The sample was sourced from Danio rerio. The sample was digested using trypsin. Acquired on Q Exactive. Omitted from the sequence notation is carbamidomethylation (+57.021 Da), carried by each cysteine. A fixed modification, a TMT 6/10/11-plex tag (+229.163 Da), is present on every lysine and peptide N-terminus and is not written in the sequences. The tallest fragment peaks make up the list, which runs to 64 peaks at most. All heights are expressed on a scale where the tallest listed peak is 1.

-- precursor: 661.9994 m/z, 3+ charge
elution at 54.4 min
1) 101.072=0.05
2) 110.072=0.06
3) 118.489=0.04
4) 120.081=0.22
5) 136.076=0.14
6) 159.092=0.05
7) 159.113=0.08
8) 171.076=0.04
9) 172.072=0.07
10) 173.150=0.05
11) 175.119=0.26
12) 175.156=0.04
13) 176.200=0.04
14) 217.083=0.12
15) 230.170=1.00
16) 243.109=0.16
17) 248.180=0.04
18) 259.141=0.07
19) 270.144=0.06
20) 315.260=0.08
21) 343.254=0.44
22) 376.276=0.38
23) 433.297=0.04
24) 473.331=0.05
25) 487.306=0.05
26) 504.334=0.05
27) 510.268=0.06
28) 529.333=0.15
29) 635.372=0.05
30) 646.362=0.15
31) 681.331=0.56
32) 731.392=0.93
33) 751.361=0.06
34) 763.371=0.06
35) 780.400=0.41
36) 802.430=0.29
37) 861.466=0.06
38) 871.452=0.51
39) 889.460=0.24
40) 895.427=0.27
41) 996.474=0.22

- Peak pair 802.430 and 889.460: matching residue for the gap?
  Between the peaks lies a gap of 87.030, matching serine (S), for which the residue mass is 87.032.

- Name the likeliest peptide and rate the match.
  LWSDASVTDVGNAYTR [very strong, 99%]

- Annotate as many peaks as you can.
  y1 (175.119), y4 (510.268), y6 (681.331), y7 (780.400), y8 (895.427), y9 (996.474), b1 (343.254), b2 (529.333), b4 (731.392), b5 (802.430), b6 (889.460), y2-NH3 (259.141), y7-NH3 (763.371), b6-H2O (871.452), a1 (315.260), a6 (861.466), internal GN (172.072), internal TD (217.083), internal GNA (243.109), imm(Y) (136.076), imm(W) (159.092), intact tag (230.170)